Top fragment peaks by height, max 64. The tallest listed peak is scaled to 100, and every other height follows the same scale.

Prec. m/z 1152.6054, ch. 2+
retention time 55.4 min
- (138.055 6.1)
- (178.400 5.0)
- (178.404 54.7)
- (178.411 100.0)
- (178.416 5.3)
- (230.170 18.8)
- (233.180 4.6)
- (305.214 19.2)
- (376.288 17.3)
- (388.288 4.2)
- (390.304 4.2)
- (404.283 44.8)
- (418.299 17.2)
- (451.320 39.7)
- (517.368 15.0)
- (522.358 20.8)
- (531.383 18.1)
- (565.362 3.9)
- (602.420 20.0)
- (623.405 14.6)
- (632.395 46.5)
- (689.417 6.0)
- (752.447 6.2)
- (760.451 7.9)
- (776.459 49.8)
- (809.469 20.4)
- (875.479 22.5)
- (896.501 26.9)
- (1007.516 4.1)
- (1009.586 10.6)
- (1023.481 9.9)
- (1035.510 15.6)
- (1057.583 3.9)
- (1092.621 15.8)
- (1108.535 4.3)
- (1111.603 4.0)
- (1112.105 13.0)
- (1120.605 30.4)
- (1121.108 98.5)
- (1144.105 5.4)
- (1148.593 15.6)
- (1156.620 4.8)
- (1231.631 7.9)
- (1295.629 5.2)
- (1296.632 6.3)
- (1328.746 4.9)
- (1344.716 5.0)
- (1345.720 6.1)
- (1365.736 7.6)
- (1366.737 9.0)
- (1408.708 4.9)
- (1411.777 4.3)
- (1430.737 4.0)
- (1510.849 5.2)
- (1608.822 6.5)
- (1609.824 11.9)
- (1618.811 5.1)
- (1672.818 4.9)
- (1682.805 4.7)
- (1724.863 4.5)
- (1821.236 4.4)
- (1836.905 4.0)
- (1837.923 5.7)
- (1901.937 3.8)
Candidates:
- [TMTpro]-VLDGADC[Carbamidomethyl]IM[Oxidation]LSGETAK[TMTpro]	99%
Elemental formula: C85[13C]14H168N20[15N]4O33S2
Mass error: -1.5 ppm
Share of listed intensity explained: 49%
Backbone bonds with an ion: 15 of 15
Precursor neutral mass: 2303.196 Da
Specificity: one end was not made by the enzyme
Peak assignments:
- 632.40: b3
- 404.28: b1
- 451.32: y1
- 1120.61: a8
- 896.50: y6
- 875.48: b6
- 522.36: y2
- 809.47: y5
- 305.21: cleaved tag
- 376.29: a1
- 1092.62: y8-CH4SO
- 1035.51: b7
- 1148.59: b8
- 517.37: b2
- 623.41: y3
- 1609.82: y13-CH4SO isotope
- 1009.59: y7
- 1366.74: y10-CH4SO isotope
- 1231.63: b9-CH4SO
- 760.45: b5
- 1365.74: y10-CH4SO
- 1608.82: y13-CH4SO
- 1296.63: b9 isotope
- 752.45: y4
- 1345.72: b10-CH4SO isotope
- 689.42: b4
- 1144.11: prec-NH3 2+
- 1295.63: b9
- 1344.72: b10-CH4SO
- 1408.71: b10
- 1672.82: y13
- 1156.62: y8
- 1007.52: a7

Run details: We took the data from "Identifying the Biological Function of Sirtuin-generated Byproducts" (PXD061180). The sample is from Homo sapiens. Digestion was done with trypsin. The fragmentation method was HCD, and the measurements were made on Orbitrap Fusion Lumos.